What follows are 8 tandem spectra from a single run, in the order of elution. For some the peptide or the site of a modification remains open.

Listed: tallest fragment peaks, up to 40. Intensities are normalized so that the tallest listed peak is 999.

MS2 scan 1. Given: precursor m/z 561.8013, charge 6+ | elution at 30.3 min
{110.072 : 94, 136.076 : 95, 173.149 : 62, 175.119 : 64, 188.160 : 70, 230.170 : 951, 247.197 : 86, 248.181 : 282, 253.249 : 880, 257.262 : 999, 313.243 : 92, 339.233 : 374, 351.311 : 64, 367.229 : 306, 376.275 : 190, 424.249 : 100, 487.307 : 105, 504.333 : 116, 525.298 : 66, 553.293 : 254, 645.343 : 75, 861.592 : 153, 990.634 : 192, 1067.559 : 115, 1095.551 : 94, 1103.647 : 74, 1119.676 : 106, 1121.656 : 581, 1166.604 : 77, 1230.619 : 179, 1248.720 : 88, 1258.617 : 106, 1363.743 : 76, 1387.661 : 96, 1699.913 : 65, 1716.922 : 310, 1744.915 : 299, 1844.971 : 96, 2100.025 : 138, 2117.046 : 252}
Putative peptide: (+229.16)-HGEW(+15.99)RPSYEK(+229.16)EEDEEEK(+229.16)QK(+229.16) (25%); or (+229.16)-HGEWRP(+15.99)SYEK(+229.16)EEDEEEK(+229.16)QK(+229.16) (15%); or something else (60%)
Marked peaks, taking the likeliest candidate:
{110.072 : 94 <imm(H)>, 136.076 : 95 <imm(Y)>, 173.149 : 62 <none>, 175.119 : 64 <none>, 188.160 : 70 <none>, 230.170 : 951 <intact tag>, 247.197 : 86 <none>, 248.181 : 282 <none>, 253.249 : 880 <none>, 257.262 : 999 <none>, 313.243 : 92 <none>, 339.233 : 374 <a1>, 351.311 : 64 <none>, 367.229 : 306 <b1>, 376.275 : 190 <y1>, 424.249 : 100 <b2>, 487.307 : 105 <y2-NH3>, 504.333 : 116 <y2>, 525.298 : 66 <a3>, 553.293 : 254 <b3>, 645.343 : 75 <none>, 861.592 : 153 <y3>, 990.634 : 192 <y4>, 1067.559 : 115 <a7>, 1095.551 : 94 <b7>, 1103.647 : 74 <none>, 1119.676 : 106 <y5>, 1121.656 : 581 <none>, 1166.604 : 77 <none>, 1230.619 : 179 <a8>, 1248.720 : 88 <y6>, 1258.617 : 106 <b8>, 1363.743 : 76 <y7>, 1387.661 : 96 <b9>, 1699.913 : 65 <none>, 1716.922 : 310 <a10>, 1744.915 : 299 <b10>, 1844.971 : 96 <none>, 2100.025 : 138 <b13-H2O>, 2117.046 : 252 <none>}

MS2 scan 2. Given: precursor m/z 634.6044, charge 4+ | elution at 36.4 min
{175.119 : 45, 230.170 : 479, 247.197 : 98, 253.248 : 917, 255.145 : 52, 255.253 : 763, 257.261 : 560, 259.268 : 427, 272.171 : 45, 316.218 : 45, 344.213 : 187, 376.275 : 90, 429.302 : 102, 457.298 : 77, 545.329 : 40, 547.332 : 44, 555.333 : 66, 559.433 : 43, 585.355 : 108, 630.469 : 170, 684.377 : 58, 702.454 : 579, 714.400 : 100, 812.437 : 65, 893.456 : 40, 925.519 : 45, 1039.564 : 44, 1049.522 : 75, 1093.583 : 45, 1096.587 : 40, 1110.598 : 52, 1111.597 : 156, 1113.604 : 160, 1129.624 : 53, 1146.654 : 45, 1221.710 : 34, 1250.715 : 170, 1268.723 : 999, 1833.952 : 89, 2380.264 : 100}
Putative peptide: (+229.16)-K(+229.16)DPNSEK(+229.16)P(+15.99)ATETYVPR (35%); or something else (65%)
Marked peaks:
{175.119 : 45 <y1>, 230.170 : 479 <intact tag>, 247.197 : 98 <none>, 253.248 : 917 <none>, 255.145 : 52 <y2-NH3>, 255.253 : 763 <none>, 257.261 : 560 <none>, 259.268 : 427 <none>, 272.171 : 45 <y2>, 316.218 : 45 <none>, 344.213 : 187 <none>, 376.275 : 90 <none>, 429.302 : 102 <none>, 457.298 : 77 <none>, 545.329 : 40 <none>, 547.332 : 44 <none>, 555.333 : 66 <none>, 559.433 : 43 <a1>, 585.355 : 108 <none>, 630.469 : 170 <none>, 684.377 : 58 <none>, 702.454 : 579 <b2>, 714.400 : 100 <none>, 812.437 : 65 <none>, 893.456 : 40 <none>, 925.519 : 45 <none>, 1039.564 : 44 <none>, 1049.522 : 75 <y9>, 1093.583 : 45 <none>, 1096.587 : 40 <none>, 1110.598 : 52 <none>, 1111.597 : 156 <none>, 1113.604 : 160 <none>, 1129.624 : 53 <b6>, 1146.654 : 45 <none>, 1221.710 : 34 <none>, 1250.715 : 170 <none>, 1268.723 : 999 <none>, 1833.952 : 89 <y14>, 2380.264 : 100 <none>}

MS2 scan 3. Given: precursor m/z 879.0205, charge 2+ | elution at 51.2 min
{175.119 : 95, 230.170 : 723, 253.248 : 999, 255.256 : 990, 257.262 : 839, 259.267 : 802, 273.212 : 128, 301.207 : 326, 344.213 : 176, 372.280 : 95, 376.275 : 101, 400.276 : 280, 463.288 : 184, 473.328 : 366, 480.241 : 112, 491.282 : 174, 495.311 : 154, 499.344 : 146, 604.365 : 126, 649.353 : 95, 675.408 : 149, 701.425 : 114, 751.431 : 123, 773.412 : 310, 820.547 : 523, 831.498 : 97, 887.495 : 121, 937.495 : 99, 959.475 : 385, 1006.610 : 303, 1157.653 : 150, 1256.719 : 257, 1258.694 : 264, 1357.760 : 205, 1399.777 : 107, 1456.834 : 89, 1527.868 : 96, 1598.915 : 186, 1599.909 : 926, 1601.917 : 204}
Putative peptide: (+229.16)-AVVHDADLIVPK(+229.16) and a sodium ion in place of a proton (+21.982 Da), position not fixed by the fragments (90%)
Marked peaks:
{175.119 : 95 <none>, 230.170 : 723 <intact tag>, 253.248 : 999 <none>, 255.256 : 990 <none>, 257.262 : 839 <none>, 259.267 : 802 <none>, 273.212 : 128 <a1>, 301.207 : 326 <b1>, 344.213 : 176 <none>, 372.280 : 95 <a2>, 376.275 : 101 <y1>, 400.276 : 280 <b2>, 463.288 : 184 <none>, 473.328 : 366 <y2>, 480.241 : 112 <b7²⁺>, 491.282 : 174 <none>, 495.311 : 154 <none>, 499.344 : 146 <b3>, 604.365 : 126 <none>, 649.353 : 95 <none>, 675.408 : 149 <none>, 701.425 : 114 <none>, 751.431 : 123 <none>, 773.412 : 310 <b5>, 820.547 : 523 <none>, 831.498 : 97 <none>, 887.495 : 121 <none>, 937.495 : 99 <none>, 959.475 : 385 <b7>, 1006.610 : 303 <none>, 1157.653 : 150 <none>, 1256.719 : 257 <none>, 1258.694 : 264 <y9>, 1357.760 : 205 <y10>, 1399.777 : 107 <none>, 1456.834 : 89 <y11>, 1527.868 : 96 <none>, 1598.915 : 186 <none>, 1599.909 : 926 <none>, 1601.917 : 204 <none>}

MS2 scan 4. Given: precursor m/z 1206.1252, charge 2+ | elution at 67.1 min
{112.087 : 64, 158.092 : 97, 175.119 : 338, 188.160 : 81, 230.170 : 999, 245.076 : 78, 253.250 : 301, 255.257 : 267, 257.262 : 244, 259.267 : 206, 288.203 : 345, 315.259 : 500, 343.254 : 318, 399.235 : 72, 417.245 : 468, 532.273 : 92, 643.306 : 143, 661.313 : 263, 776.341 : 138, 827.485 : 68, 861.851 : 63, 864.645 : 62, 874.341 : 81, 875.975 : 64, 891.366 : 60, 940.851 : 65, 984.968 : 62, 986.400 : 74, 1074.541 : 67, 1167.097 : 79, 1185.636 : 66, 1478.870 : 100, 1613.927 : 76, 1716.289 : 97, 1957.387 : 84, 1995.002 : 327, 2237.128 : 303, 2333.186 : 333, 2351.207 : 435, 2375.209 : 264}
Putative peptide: (+229.16)-LPAGTIAYLVNRDDEDELR with a sodium ion in place of a proton (+21.982 Da) (unlocalised) (40%); or something else (60%)
Marked peaks:
{112.087 : 64 <imm(R-NH3)>, 158.092 : 97 <y1-NH3>, 175.119 : 338 <y1>, 188.160 : 81 <none>, 230.170 : 999 <intact tag>, 245.076 : 78 <internal DE>, 253.250 : 301 <none>, 255.257 : 267 <none>, 257.262 : 244 <none>, 259.267 : 206 <none>, 288.203 : 345 <y2>, 315.259 : 500 <a1>, 343.254 : 318 <b1>, 399.235 : 72 <y3-H2O>, 417.245 : 468 <y3>, 532.273 : 92 <y4>, 643.306 : 143 <y5-H2O>, 661.313 : 263 <y5>, 776.341 : 138 <y6>, 827.485 : 68 <none>, 861.851 : 63 <none>, 864.645 : 62 <none>, 874.341 : 81 <none>, 875.975 : 64 <b14²⁺>, 891.366 : 60 <none>, 940.851 : 65 <none>, 984.968 : 62 <none>, 986.400 : 74 <none>, 1074.541 : 67 <none>, 1167.097 : 79 <none>, 1185.636 : 66 <none>, 1478.870 : 100 <none>, 1613.927 : 76 <none>, 1716.289 : 97 <none>, 1957.387 : 84 <none>, 1995.002 : 327 <b16>, 2237.128 : 303 <b18>, 2333.186 : 333 <none>, 2351.207 : 435 <none>, 2375.209 : 264 <none>}

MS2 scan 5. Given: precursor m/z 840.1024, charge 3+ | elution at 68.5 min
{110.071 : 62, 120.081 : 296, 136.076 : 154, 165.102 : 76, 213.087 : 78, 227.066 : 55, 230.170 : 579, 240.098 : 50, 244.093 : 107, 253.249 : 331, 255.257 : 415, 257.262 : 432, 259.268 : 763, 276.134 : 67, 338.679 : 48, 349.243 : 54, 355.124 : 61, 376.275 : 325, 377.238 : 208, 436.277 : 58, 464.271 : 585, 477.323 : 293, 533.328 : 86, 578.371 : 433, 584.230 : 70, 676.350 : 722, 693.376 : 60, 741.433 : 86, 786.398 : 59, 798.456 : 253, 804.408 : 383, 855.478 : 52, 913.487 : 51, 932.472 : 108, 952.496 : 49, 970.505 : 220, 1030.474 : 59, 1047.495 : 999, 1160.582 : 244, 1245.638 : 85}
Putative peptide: (+229.16)-FSPDQQN(+0.98)LIFQGDGYTTK(+229.16) (98%)
Monoisotopic mass: 2517.2793 Da | Error: +2.4 ppm | Backbone bonds with an ion: 15 of 17
Marked peaks:
{110.071 : 62 <none>, 120.081 : 296 <imm(F)>, 136.076 : 154 <imm(Y)>, 165.102 : 76 <none>, 213.087 : 78 <internal PD>, 227.066 : 55 <none>, 230.170 : 579 <intact tag>, 240.098 : 50 <none>, 244.093 : 107 <internal DQ>, 253.249 : 331 <none>, 255.257 : 415 <none>, 257.262 : 432 <none>, 259.268 : 763 <none>, 276.134 : 67 <internal FQ>, 338.679 : 48 <none>, 349.243 : 54 <a1>, 355.124 : 61 <none>, 376.275 : 325 <y1>, 377.238 : 208 <b1>, 436.277 : 58 <a2>, 464.271 : 585 <b2>, 477.323 : 293 <y2>, 533.328 : 86 <a3>, 578.371 : 433 <y3>, 584.230 : 70 <internal PDQQN(+0.98)>, 676.350 : 722 <b4>, 693.376 : 60 <none>, 741.433 : 86 <y4>, 786.398 : 59 <b5-H2O>, 798.456 : 253 <y5>, 804.408 : 383 <b5>, 855.478 : 52 <none>, 913.487 : 51 <y6>, 932.472 : 108 <b6>, 952.496 : 49 <y7-H2O>, 970.505 : 220 <y7>, 1030.474 : 59 <b7-NH3>, 1047.495 : 999 <b7>, 1160.582 : 244 <b8>, 1245.638 : 85 <y9>}

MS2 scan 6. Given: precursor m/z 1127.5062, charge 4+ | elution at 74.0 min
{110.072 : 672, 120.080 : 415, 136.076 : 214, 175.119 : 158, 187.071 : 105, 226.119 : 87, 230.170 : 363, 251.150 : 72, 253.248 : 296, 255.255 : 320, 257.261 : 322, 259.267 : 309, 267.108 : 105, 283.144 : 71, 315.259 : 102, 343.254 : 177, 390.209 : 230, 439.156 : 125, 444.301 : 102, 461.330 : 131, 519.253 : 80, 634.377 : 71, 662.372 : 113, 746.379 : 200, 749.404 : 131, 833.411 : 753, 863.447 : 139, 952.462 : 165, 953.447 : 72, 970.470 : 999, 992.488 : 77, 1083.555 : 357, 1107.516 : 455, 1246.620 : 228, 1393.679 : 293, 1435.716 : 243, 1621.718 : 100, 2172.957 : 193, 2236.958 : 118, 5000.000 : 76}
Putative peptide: [+229.1629]-LTW[+31.9898]SNEDGTGTM[+15.9949]DIHEGDVC[+45.9877]SLGEGSVFYIHSNLESQR (30%); or [+229.1629]-LTW[+31.9898]SNEDGTGTMDIH[+15.9949]EGDVC[+45.9877]SLGEGSVFYIHSNLESQR (10%); or something else (60%)
Marked peaks, taking the likeliest candidate:
{110.072 : 672 <imm(H)>, 120.080 : 415 <imm(F)>, 136.076 : 214 <imm(Y)>, 175.119 : 158 <y1>, 187.071 : 105 <internal EG>, 226.119 : 87 <none>, 230.170 : 363 <intact tag>, 251.150 : 72 <internal IH>, 253.248 : 296 <none>, 255.255 : 320 <none>, 257.261 : 322 <none>, 259.267 : 309 <none>, 267.108 : 105 <internal HE>, 283.144 : 71 <none>, 315.259 : 102 <a1>, 343.254 : 177 <b1>, 390.209 : 230 <y3>, 439.156 : 125 <internal HEGD>, 444.301 : 102 <b2>, 461.330 : 131 <none>, 519.253 : 80 <y4>, 634.377 : 71 <a3>, 662.372 : 113 <b3>, 746.379 : 200 <y6>, 749.404 : 131 <b4>, 833.411 : 753 <y7>, 863.447 : 139 <b5>, 952.462 : 165 <y8-H2O>, 953.447 : 72 <y8-NH3>, 970.470 : 999 <y8>, 992.488 : 77 <b6>, 1083.555 : 357 <y9>, 1107.516 : 455 <b7>, 1246.620 : 228 <y10>, 1393.679 : 293 <y11>, 1435.716 : 243 <none>, 1621.718 : 100 <y29²⁺>, 2172.957 : 193 <b18-CH4SO>, 2236.958 : 118 <b18>, 5000.000 : 76 <none>}

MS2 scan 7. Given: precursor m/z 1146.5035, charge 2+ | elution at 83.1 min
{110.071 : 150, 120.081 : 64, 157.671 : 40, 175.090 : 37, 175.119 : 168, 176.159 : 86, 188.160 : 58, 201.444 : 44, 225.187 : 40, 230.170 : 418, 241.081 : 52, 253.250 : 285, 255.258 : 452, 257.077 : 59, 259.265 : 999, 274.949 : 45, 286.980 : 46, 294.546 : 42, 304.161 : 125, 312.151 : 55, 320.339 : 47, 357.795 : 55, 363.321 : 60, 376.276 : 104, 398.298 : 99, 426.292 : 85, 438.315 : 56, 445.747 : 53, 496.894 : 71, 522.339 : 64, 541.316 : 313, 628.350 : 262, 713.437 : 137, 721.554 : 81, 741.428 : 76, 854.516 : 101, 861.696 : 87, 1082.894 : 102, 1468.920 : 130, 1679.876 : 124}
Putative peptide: [+229.1629]-PVDSIIFGC[+45.9877]SSC[+45.9877]AEEEER (85%); or something else (15%)
Protein match: Cupin type-1 domain-containing protein (KIW84_024656, A0A9D5BCZ9) | Position in protein: 404-421
Marked peaks:
{110.071 : 150 <none>, 120.081 : 64 <imm(F)>, 157.671 : 40 <none>, 175.090 : 37 <none>, 175.119 : 168 <y1>, 176.159 : 86 <none>, 188.160 : 58 <none>, 201.444 : 44 <none>, 225.187 : 40 <none>, 230.170 : 418 <intact tag>, 241.081 : 52 <none>, 253.250 : 285 <none>, 255.258 : 452 <none>, 257.077 : 59 <none>, 259.265 : 999 <none>, 274.949 : 45 <none>, 286.980 : 46 <none>, 294.546 : 42 <none>, 304.161 : 125 <y2>, 312.151 : 55 <none>, 320.339 : 47 <none>, 357.795 : 55 <none>, 363.321 : 60 <none>, 376.276 : 104 <none>, 398.298 : 99 <a2>, 426.292 : 85 <b2>, 438.315 : 56 <none>, 445.747 : 53 <none>, 496.894 : 71 <none>, 522.339 : 64 <none>, 541.316 : 313 <b3>, 628.350 : 262 <b4>, 713.437 : 137 <a5>, 721.554 : 81 <none>, 741.428 : 76 <b5>, 854.516 : 101 <b6>, 861.696 : 87 <none>, 1082.894 : 102 <none>, 1468.920 : 130 <none>, 1679.876 : 124 <none>}

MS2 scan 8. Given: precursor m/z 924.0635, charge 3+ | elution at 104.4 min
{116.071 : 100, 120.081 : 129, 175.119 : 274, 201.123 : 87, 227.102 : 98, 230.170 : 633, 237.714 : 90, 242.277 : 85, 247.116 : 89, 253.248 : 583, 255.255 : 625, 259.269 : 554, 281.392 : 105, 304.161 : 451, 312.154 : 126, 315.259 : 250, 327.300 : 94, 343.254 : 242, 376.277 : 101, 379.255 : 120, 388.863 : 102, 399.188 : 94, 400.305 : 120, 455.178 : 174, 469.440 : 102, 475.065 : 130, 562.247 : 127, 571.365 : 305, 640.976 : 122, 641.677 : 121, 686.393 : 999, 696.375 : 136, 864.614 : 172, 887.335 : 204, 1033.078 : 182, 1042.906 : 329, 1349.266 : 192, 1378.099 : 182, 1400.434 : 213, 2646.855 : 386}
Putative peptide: (+229.16)-LLDDPVDSIIFGC(+45.99)SSC(+45.99)AEEEER with a sodium ion in place of a proton (+21.982 Da) (unlocalised) (40%); or something else (60%)
Marked peaks:
{116.071 : 100 <none>, 120.081 : 129 <imm(F)>, 175.119 : 274 <y1>, 201.123 : 87 <none>, 227.102 : 98 <none>, 230.170 : 633 <intact tag>, 237.714 : 90 <none>, 242.277 : 85 <none>, 247.116 : 89 <none>, 253.248 : 583 <none>, 255.255 : 625 <none>, 259.269 : 554 <none>, 281.392 : 105 <none>, 304.161 : 451 <y2>, 312.154 : 126 <internal DPV>, 315.259 : 250 <a1>, 327.300 : 94 <none>, 343.254 : 242 <b1>, 376.277 : 101 <none>, 379.255 : 120 <none>, 388.863 : 102 <none>, 399.188 : 94 <internal PVDS>, 400.305 : 120 <none>, 455.178 : 174 <none>, 469.440 : 102 <none>, 475.065 : 130 <none>, 562.247 : 127 <none>, 571.365 : 305 <b3>, 640.976 : 122 <none>, 641.677 : 121 <none>, 686.393 : 999 <b4>, 696.375 : 136 <none>, 864.614 : 172 <none>, 887.335 : 204 <y15²⁺>, 1033.078 : 182 <none>, 1042.906 : 329 <y18²⁺>, 1349.266 : 192 <none>, 1378.099 : 182 <none>, 1400.434 : 213 <none>, 2646.855 : 386 <none>}

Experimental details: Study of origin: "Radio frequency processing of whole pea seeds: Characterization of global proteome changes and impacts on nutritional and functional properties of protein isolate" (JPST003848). Sample source (organism): Lathyrus oleraceus subsp. oleraceus. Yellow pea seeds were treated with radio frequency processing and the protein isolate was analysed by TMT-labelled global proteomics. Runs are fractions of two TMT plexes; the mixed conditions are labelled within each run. Recorded for this sample: material: seed protein isolate. Protease for the digest: trypsin. The mass spectrometer was Q Exactive.